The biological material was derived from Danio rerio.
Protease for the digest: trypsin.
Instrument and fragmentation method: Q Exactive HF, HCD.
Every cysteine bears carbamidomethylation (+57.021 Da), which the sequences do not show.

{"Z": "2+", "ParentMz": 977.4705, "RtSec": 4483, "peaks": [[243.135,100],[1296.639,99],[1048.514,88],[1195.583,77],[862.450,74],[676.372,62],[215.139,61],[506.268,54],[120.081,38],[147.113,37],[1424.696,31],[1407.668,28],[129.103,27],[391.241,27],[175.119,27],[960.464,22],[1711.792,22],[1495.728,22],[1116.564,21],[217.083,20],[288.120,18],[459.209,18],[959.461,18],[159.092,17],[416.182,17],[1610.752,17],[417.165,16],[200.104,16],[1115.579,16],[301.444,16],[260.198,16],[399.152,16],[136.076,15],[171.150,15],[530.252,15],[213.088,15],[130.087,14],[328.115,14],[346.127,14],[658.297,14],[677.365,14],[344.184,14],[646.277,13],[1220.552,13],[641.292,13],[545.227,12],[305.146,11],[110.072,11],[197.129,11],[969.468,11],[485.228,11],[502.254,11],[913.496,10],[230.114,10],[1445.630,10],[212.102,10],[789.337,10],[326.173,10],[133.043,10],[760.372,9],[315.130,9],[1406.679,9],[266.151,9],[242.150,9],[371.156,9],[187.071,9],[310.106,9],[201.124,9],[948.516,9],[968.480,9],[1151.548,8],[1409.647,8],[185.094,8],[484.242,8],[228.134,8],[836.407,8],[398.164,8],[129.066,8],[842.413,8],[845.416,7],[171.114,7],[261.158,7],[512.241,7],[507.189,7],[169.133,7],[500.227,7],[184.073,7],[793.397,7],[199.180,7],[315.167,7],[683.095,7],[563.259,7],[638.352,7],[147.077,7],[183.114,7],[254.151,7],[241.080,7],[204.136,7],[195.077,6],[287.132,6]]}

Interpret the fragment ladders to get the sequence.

The 2+ precursor ion, m/z 977.4705, has neutral mass 1952.926 Da.

Here is the y series, read from the C-terminus and starting from water plus a proton (19.018):
y1 147.113: +128.095 = K
y2 260.198: +113.085 = L/I
y3 391.241: +131.043 = M
y4 506.268: +115.027 = D
y6 676.372: +170.104 = perhaps A + V, or G + L/I (order unknown)
y7 862.450: +186.078 = W
y 1048.514: +186.064 = perhaps W, or A + D, or E + G (order unknown)
y 1195.583: +147.069 = F
y 1296.639: +101.056 = T
y 1424.696: +128.057 = Q
y 1495.728: +71.032 = A
y 1610.752: +115.024 = D
y 1711.792: +101.040 = T
Subtracting the last y ion from MH+: 242.14 = perhaps E + L/I, or K + N (order unknown)

In the b series, reading runs from the N-terminus and begins at a proton (1.007):
b2 243.135: +242.128 = perhaps E + L/I, or K + N (order unknown)
b3 344.184: +101.049 = T
b4 459.209: +115.025 = D
b5 530.252: +71.043 = A
b6 658.297: +128.045 = Q

Reading, N- to C-terminus: {242.128}TDAQTF{186.064}W{170.104}DMLK (unresolved stretches are given as masses). L = Leu or Ile.

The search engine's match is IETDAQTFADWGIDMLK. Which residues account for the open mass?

Gap 242.128 -> IE (242.127)
Gap 186.064 -> AD (186.064)
Gap 170.104 -> GI (170.106)
Total: 1952.919 Da calculated, 1952.926 Da from the precursor.

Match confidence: 99%
Interpreted peaks: imm(F) = 120.081; y(1)-H2O = 129.103; y(1)-NH3 = 130.087; y(1) = 147.113; imm(W) = 159.092; int. GI = 171.114; int. DA = 187.071; int. AQ = 200.104; int. QT-H2O = 212.102; a(2) = 215.139; int. TD = 217.083; int. QT = 230.114; b(2) = 243.135; y(2) = 260.198; int. TDA = 288.120; int. DAQ = 315.130; b(3)-H2O = 326.173; int. ETD-H2O = 328.115; b(3) = 344.184; int. ETD = 346.127; y(3) = 391.241; int. TDAQ = 416.182; int. ETDA = 417.165; b(4) = 459.209; a(5) = 502.254; y(4) = 506.268; b(5)-H2O = 512.241; b(5) = 530.252; b(6) = 658.297; y(6) = 676.372; y(7)-NH3 = 845.416; y(7) = 862.450; b(9)-H2O = 959.461; y(8)-NH3 = 960.464; y(9) = 1048.514; y(10) = 1195.583; y(11) = 1296.639; y(12)-H2O = 1406.679; y(12)-NH3 = 1407.668; y(12) = 1424.696; y(13) = 1495.728; y(14) = 1610.752; y(15) = 1711.792